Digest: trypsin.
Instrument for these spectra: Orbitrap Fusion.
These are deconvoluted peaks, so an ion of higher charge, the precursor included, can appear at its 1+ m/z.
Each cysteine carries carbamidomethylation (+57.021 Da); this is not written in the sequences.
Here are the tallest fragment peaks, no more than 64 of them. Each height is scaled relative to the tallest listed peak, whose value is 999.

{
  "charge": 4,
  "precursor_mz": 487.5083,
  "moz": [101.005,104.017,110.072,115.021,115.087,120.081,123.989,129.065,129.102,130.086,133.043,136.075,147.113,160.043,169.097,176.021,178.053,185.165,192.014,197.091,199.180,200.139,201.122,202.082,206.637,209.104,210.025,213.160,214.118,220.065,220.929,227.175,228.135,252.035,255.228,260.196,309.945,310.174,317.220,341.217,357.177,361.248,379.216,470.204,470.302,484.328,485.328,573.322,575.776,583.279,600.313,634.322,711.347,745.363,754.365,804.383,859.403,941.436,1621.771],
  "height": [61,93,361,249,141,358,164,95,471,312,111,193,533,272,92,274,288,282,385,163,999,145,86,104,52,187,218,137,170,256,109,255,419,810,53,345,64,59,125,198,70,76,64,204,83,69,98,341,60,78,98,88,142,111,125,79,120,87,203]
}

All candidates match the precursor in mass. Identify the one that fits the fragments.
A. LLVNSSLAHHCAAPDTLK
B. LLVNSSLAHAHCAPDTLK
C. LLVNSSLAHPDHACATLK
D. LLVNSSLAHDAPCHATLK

Answer: B
b and y ions matched: 7 for A, 9 for B, 6 for C and 6 for D.

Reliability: 0.99
Peaks accounted for:
mz,ion
110.072,immonium H
129.102,y1-H2O
130.086,y1-NH3
133.043,immonium C(cam)
147.113,y1
199.180,a2
227.175,b2
260.196,y2
361.248,y3
573.322,y5
745.363,y14-H2O++
754.365,y14++
804.383,y7
941.436,y8
1621.771,y15